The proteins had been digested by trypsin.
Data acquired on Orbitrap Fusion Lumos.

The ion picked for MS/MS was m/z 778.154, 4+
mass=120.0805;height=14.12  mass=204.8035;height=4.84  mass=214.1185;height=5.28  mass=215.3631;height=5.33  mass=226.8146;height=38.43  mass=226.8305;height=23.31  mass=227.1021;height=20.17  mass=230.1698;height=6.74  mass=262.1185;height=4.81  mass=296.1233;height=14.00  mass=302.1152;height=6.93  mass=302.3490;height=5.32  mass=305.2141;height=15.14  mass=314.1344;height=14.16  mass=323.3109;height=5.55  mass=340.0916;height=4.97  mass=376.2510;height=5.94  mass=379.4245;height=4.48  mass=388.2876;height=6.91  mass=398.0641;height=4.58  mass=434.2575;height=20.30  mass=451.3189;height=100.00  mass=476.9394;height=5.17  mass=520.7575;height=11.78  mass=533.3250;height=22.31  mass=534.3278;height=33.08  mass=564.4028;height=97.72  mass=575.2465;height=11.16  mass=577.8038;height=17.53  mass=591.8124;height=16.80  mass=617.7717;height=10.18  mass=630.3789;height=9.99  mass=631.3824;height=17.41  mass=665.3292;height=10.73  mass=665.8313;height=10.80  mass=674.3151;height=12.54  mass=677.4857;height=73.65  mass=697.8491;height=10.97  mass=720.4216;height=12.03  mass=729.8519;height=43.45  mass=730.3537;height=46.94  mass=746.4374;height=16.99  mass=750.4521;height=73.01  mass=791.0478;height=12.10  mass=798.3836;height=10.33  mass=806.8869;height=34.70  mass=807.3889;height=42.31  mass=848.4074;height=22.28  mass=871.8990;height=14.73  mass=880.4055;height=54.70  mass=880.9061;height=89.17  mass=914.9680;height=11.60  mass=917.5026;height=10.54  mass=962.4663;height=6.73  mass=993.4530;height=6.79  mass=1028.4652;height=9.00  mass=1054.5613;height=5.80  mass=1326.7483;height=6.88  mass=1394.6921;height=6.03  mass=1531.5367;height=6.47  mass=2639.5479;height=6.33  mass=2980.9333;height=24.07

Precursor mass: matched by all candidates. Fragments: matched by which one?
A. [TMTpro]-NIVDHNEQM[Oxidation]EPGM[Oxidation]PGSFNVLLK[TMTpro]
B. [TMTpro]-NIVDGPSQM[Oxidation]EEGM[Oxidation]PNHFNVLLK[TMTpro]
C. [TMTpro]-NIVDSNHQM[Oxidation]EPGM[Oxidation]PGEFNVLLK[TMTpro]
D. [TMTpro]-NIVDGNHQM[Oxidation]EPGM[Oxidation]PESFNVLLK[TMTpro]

Option D, [TMTpro]-NIVDGNHQM[Oxidation]EPGM[Oxidation]PESFNVLLK[TMTpro].

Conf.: secure, 99%
Assignments: {"y(1)": 451.3189, "y(2)": 564.4028, "b(13)++ isotope": 880.9061, "y(3)": 677.4857, "b(13)++": 880.4055, "b(10)++ isotope": 730.3537, "b(10)++": 729.8519, "b(12)++ isotope": 807.3889, "b(12)++": 806.8869, "int. EP": 227.1021, "b(4)": 746.4374, "b(8)++": 591.8124, "cleaved tag": 305.2141, "b(13)-NH3++": 871.8990, "int. PES": 314.1344, "imm(F)": 120.0805, "int. PES-H2O": 296.1233, "int. PESFNV": 674.3151, "int. PESFN": 575.2465, "b(9)++ isotope": 665.8313, "b(9)++": 665.3292, "b(6)": 917.5026, "b(16)-NH3++": 1028.4652, "int. PGM[Oxidation]": 302.1152, "b(15)++": 993.4530, "b(10)-CH4SO": 1394.6921, "b(7)": 1054.5613, "int. NV": 214.1185, "int. FN": 262.1185}